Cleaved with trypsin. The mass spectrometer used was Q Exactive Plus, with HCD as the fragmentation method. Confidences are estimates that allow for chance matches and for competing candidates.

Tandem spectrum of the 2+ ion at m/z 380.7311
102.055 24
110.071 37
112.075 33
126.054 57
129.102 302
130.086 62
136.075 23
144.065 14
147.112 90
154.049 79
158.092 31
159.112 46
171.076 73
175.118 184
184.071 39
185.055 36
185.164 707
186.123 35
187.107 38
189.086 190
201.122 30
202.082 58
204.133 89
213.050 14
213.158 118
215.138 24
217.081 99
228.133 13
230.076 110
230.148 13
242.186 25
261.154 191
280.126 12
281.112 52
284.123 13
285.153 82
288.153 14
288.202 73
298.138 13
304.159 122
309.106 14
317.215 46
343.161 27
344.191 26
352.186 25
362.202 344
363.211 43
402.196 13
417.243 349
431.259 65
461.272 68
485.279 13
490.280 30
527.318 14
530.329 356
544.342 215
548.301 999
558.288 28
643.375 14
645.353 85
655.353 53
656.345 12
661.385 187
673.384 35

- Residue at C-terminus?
  Lysine (K).

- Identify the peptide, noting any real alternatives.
  VISVTGGK
How sure: confident, 99%

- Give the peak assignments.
  129.102 y(1)-H2O
130.086 y(1)-NH3
147.112 y(1)
185.164 a(2)
186.123 y(2)-H2O
187.107 y(2)-NH3
201.122 int IS
204.133 y(2)
213.158 b(2)
261.154 y(3)
288.153 int SVT
344.191 y(4)-H2O
362.202 y(4)
461.272 y(5)
548.301 y(6)
643.375 y(7)-H2O
661.385 y(7)

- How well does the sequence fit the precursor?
  The calculated value is m/z 380.7318, and the resulting error is -1.8 ppm.

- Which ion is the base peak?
  Ion y(6) is the peak at m/z 548.301: the last 6 residues (SVTGGK), charge 1+.

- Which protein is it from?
  MinD-related protein (VC_2067, Q9KQD3), residues 42 to 49.